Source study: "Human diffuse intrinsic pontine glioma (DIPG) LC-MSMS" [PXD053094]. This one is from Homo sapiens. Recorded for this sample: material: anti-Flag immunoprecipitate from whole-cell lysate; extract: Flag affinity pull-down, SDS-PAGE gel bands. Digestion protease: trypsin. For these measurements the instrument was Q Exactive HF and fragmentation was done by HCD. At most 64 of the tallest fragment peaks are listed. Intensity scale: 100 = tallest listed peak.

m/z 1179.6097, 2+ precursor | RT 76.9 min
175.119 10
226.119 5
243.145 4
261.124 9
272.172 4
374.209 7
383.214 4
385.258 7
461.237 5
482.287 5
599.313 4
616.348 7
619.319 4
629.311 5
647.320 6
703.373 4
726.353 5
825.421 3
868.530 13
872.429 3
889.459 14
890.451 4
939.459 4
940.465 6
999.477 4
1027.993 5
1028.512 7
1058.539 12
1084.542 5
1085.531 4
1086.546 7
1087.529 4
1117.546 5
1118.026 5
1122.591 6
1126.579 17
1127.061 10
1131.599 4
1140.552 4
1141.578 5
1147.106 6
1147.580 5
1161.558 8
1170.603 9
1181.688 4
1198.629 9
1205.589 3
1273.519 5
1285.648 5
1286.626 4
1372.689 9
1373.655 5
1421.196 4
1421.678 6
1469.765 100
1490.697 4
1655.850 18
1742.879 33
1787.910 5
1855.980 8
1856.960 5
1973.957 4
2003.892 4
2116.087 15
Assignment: NKPYISWPSSGGSEPSVTVPLR
How sure: confident, 99%
Also possible: -
Formula: C106H164N28O33 | Share of listed intensity explained: 61% | Organism: Homo sapiens | Observed mass: 2357.205 Da
Peak assignments: 175.119 = y1+; 226.119 = b2-NH3+; 243.145 = b2+; 261.124 = internal-PY; 374.209 = internal-PYI; 385.258 = y3+; 599.313 = b5-NH3+; 616.348 = b5+; 647.320 = internal-PYISW; 703.373 = b6+; 868.530 = y8+; 872.429 = b7-NH3+; 889.459 = b7+; 1058.539 = y20++; 1122.591 = y21++; 1170.603 = precursor-H2O++; 1198.629 = y12+; 1372.689 = y14+; 1469.765 = y15+; 1490.697 = b14+; 1655.850 = y16+; 1742.879 = y17+; 1855.980 = y18+; 1973.957 = b19+; 2116.087 = y20+